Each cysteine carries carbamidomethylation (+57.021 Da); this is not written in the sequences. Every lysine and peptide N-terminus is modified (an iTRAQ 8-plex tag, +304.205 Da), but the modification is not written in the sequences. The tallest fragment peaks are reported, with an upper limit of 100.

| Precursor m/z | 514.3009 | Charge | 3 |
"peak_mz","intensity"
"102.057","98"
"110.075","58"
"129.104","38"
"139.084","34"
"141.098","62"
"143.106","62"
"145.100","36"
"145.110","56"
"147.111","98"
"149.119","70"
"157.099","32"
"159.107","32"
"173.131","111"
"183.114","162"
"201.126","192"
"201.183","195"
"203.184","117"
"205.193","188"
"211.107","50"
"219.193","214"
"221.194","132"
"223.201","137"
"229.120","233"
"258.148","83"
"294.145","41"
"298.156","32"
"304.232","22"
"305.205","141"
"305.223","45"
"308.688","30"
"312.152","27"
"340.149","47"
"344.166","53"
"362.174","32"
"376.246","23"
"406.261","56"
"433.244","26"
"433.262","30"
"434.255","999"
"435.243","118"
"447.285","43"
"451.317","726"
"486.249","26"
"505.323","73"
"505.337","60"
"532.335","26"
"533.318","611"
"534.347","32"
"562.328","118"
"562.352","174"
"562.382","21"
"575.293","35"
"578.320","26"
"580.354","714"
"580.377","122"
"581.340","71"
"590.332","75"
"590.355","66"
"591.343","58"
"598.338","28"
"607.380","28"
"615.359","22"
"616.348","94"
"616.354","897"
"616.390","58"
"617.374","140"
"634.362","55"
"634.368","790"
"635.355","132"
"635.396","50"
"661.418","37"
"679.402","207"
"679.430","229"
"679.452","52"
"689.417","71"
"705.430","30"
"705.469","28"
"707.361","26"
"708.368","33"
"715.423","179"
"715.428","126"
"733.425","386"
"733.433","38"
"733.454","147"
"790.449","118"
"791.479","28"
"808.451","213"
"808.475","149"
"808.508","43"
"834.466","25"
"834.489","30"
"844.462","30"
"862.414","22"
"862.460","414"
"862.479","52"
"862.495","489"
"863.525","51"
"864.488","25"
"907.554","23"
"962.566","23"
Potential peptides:
1) EVTVEVEK	firm, 99%
PTMs: only the fixed ones
Formula: C54[13C]14H117N15[15N]2O22
Matched intensity: 48%
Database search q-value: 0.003
From protein: adenylate kinase (Ahy_A01g002415, A0A445ER63)
Protein's organism: Arachis hypogaea
Observed mass: 1539.881 Da
Marked peaks: 451.317 is y1; 580.354 is y2; 679.430 is y3; 808.475 is y4; 907.554 is y5; 434.255 is b1; 533.318 is b2; 634.368 is b3; 733.433 is b4; 862.479 is b5; 562.352 is y2-H2O; 661.418 is y3-H2O; 790.449 is y4-H2O; 616.354 is b3-H2O; 715.428 is b4-H2O; 844.462 is b5-H2O; 406.261 is a1; 505.323 is a2; 834.489 is a5; 211.107 is int VE-H2O; 229.120 is int VE

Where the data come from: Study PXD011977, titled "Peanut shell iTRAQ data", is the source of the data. The biological source of the sample is Arachis hypogaea. The sample: run type: fraction series; material: shell; extract: high-pH reversed-phase peptide fraction; itraq channels: mixed treatment conditions. Enzyme used for proteolysis: trypsin. What were the spectra measured on? TripleTOF 5600.